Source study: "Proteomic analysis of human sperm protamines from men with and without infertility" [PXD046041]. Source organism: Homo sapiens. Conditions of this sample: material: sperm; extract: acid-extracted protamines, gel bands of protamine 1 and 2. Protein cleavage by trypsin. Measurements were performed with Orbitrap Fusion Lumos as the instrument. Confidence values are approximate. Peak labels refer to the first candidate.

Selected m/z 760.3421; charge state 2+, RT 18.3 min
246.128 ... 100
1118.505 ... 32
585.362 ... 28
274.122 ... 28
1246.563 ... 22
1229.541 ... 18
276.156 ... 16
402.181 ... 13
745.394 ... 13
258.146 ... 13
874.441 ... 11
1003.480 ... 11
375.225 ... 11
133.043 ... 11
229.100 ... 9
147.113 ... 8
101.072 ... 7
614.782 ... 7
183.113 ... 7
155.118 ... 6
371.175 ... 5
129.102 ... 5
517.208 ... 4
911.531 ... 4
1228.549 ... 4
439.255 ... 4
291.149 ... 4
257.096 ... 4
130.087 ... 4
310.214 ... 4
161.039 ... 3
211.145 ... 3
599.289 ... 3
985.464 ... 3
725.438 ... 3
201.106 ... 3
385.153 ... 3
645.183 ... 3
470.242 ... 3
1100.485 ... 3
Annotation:
101.072: immonium Q
129.102: y1-18
130.087: y1-17
133.043: a1
147.113: y1
211.145: PL internal
246.128: a2
258.146: y2-18
274.122: b2
276.156: y2
310.214: PLV internal
371.175: C(+57.02)PL internal
375.225: y3
385.153: b3-17
402.181: b3
439.255: PLVE internal
470.242: C(+57.02)PLV internal
517.208: b4
585.362: y5
614.782: y10-18^2
745.394: y6
874.441: y7
985.464: y8-18
1003.480: y8
1100.485: y9-18
1118.505: y9
1228.549: y10-18
1229.541: y10-17
1246.563: y10
Assignment: C(+57.02)LQDEEC(+57.02)PLVEK (99%)
Modified residues: carbamidomethylation on C1 and carbamidomethylation on C7 | Monoisotopic mass: 1518.6694 Da | Precursor error: +0.1 ppm | Intensity explained: 89% | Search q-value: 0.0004 | Source protein: WAP four-disulfide core domain protein 8 (WFDC8, Q8IUA0) | Location: 216-227